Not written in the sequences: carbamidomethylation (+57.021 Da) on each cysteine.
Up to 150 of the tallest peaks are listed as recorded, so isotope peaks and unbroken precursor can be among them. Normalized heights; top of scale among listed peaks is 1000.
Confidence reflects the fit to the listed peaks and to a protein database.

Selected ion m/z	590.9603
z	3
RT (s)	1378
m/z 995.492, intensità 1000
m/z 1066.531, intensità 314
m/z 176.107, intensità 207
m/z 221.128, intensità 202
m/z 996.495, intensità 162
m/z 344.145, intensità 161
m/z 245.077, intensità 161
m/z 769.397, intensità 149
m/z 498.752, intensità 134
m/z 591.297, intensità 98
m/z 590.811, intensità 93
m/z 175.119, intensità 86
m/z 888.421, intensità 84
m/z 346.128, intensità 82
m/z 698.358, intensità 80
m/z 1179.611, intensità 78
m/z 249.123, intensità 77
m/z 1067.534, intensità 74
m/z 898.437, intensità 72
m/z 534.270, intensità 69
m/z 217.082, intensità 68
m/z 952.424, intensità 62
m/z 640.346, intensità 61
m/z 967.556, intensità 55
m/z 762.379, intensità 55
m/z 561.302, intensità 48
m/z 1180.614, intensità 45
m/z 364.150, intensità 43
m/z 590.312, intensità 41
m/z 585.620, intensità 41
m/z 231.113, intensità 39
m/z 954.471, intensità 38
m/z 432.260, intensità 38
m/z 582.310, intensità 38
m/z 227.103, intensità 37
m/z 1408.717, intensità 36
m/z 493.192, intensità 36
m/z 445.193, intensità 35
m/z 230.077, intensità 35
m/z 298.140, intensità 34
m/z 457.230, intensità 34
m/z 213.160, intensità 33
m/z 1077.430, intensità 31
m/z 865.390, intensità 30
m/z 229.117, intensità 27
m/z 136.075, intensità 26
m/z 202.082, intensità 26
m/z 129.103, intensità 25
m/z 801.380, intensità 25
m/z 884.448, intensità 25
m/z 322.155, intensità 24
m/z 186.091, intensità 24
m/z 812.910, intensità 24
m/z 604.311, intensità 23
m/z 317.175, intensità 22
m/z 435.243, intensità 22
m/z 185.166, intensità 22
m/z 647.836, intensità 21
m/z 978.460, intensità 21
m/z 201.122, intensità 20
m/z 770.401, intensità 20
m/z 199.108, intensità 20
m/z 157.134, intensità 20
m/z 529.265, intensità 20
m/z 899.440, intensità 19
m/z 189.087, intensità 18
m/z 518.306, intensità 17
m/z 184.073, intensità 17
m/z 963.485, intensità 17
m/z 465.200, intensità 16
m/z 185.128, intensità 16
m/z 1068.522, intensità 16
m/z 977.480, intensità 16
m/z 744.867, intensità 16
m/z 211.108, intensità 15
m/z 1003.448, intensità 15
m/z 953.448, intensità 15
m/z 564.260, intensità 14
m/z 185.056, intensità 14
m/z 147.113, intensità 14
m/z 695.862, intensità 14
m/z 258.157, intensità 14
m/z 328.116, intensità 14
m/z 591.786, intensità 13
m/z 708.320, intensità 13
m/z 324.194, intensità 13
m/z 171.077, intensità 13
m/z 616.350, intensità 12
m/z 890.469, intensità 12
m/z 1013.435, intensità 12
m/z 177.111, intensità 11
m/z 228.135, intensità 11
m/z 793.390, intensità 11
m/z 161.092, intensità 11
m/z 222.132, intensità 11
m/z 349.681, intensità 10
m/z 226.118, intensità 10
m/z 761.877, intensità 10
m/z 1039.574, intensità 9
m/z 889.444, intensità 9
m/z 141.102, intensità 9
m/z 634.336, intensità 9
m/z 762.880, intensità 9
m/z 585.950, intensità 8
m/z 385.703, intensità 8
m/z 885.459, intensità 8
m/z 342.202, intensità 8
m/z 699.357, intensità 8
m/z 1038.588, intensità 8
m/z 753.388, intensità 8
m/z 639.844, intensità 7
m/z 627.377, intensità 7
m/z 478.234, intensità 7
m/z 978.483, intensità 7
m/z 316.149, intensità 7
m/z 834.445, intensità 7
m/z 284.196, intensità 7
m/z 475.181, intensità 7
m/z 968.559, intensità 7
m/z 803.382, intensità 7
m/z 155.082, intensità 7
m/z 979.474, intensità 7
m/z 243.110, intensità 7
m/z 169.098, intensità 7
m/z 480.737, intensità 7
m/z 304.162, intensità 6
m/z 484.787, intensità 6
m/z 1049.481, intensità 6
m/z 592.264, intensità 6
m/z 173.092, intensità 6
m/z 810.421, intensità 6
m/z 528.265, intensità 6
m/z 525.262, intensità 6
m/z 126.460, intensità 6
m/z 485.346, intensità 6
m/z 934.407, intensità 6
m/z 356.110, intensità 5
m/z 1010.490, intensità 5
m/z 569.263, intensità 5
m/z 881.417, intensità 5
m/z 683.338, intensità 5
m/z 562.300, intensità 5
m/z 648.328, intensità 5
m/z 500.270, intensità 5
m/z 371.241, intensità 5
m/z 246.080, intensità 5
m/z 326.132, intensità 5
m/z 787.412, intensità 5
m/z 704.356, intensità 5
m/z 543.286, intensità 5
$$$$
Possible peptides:
#1 FTDEVLAPEAHEKER 99%
Chemical formula: C77H119N21O27 | Cleavages seen: 13 of 14 | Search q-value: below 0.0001 | Order not shown by the fragments: F1-T2
Assigned peaks: y8 995.492; y9 1066.531; a2 221.128; y8 13C 996.495; internal-DEV 344.145; internal-DE 245.077; y6 769.397; y1 175.119; y5 698.358; y10 1179.611; b2 249.123; y9 13C 1067.534; y7 898.437; internal-TD 217.082; y4 561.302; y10 13C 1180.614; b3 364.150; b2-H2O 231.113; y3 432.260; internal-PE 227.103; b4 493.192; internal-TDEV 445.193; internal-APE 298.140; internal-DEVL 457.230; internal-VL 213.160; internal-EV 229.117; internal-VL-CO 185.166; y8-NH3 978.460; internal-EV-CO 201.122; y6 13C 770.401; internal-PE-CO 199.108; internal-LA-CO 157.134; y7 13C 899.440; internal-TD-CO 189.087; a4 465.200; internal-LA 185.128; y8-H2O 977.480; internal-EV-H2O 211.108; internal-EVL-H2O 324.194; a2 13C 222.132; y5 2+ 349.681; y13 2+ 761.877; internal-AP-CO 141.102; internal-EVL 342.202; y5 13C 699.357; y11 2+ 639.844; y8-H2O 13C 978.483; internal-VLA 284.196; b4-H2O 475.181; internal-AP 169.098; y2 304.162; y9-NH3 2+ 525.262; y7-NH3 881.417; y4 13C 562.300; internal-DE 13C 246.080; internal-DEV-H2O 326.132; y12 2+ 704.356; y4-H2O 543.286

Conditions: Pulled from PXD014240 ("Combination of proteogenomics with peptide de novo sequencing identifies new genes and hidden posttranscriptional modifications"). The sample was taken from Sordaria macrospora. Sample conditions: strain: R19027 (wild type); genotype: wild type; genome: PRJNA391581; material: mycelium; time: 7 days; medium: BMM liquid medium; method: trypsin digestion, pH 8. Proteins were cut into peptides with trypsin.